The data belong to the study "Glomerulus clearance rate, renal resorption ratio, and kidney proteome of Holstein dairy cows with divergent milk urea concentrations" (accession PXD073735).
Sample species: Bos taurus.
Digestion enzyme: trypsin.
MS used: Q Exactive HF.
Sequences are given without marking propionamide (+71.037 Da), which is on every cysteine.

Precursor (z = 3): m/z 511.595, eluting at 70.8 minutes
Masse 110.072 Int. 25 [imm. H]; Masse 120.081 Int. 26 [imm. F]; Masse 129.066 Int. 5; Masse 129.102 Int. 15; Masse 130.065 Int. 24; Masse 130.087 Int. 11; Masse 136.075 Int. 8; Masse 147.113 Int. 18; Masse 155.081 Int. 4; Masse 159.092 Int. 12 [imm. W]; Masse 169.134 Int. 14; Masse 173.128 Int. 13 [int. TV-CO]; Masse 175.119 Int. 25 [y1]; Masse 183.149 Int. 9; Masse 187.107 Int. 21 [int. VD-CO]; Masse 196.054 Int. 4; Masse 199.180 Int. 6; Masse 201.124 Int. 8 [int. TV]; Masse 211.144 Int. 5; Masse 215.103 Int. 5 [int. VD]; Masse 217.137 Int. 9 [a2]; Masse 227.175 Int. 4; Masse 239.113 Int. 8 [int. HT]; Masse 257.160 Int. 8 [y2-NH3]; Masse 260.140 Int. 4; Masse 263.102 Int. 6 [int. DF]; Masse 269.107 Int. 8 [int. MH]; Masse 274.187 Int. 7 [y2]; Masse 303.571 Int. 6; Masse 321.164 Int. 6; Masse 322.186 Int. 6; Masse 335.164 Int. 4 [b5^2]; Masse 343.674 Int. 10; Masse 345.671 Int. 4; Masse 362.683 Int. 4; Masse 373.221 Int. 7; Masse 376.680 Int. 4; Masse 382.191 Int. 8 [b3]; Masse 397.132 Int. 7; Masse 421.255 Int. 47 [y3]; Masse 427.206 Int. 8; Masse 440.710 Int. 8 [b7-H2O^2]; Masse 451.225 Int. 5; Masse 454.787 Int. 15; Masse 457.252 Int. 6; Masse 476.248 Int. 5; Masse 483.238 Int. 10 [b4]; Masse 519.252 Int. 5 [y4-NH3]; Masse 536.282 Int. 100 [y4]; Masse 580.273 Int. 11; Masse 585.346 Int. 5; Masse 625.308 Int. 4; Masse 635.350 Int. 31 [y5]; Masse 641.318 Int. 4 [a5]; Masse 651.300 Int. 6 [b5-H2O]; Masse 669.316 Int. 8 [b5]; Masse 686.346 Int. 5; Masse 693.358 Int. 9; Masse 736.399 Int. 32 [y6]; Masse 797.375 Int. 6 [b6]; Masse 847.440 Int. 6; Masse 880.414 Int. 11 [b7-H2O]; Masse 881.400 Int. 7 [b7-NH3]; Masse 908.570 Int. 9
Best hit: LMHTWQTVDFVR
Match confidence: 99%
Formula: C70H105N19O18S | Share of listed intensity explained: 63% | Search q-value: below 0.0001 | Source protein: Inositol oxygenase (MIOX, A7MBE4) | Position in protein: 46-57 | Protein's organism: Bos taurus | Measured neutral mass: 1531.763 Da | Order taken from the database: L1-H3